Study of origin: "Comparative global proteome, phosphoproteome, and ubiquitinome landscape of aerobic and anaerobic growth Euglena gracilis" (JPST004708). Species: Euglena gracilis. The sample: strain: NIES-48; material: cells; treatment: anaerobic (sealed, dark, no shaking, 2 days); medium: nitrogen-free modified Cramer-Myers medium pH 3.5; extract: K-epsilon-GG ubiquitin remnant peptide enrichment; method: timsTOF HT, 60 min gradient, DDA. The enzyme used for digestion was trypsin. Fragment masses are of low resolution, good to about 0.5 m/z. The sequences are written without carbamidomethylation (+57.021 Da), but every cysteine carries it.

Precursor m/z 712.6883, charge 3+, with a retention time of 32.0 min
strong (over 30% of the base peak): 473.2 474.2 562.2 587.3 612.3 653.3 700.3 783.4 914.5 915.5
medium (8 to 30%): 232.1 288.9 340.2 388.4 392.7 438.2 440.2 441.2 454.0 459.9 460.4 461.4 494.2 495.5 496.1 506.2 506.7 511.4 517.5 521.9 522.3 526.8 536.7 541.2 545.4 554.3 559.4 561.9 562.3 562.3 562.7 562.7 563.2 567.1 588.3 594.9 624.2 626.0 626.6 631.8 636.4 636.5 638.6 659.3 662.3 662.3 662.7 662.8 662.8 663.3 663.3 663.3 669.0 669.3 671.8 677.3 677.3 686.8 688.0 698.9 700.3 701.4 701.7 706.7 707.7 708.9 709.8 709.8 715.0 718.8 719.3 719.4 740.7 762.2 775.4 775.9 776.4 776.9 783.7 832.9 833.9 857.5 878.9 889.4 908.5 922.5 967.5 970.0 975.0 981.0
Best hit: M[Oxidation]GPDRPIPDQVTIINPK[GG]D
Confidence: 75%
Lower-ranked matches: n/a
Observed mass: 2135.043 Da
Ions assigned:
mz,ion
473.2,y(3) +PK[GG]D
587.3,y(4) +N
700.3,y(5) +I
914.5,y(7) +TI
677.3,y(11)^2
783.4,b(7)
562.2,b(10)^2 +PDQ
662.3,b(12)^2 +VT
718.8,b(13)^2 +I
775.4,b(14)^2 +I
612.3,b(11)^2 or y(15)^3
653.3,b(6)-NH3 or b(12)-H2O^2
474.2,y(3) 13C
588.3,y(4) 13C
701.4,y(5) 13C
915.5,y(7) 13C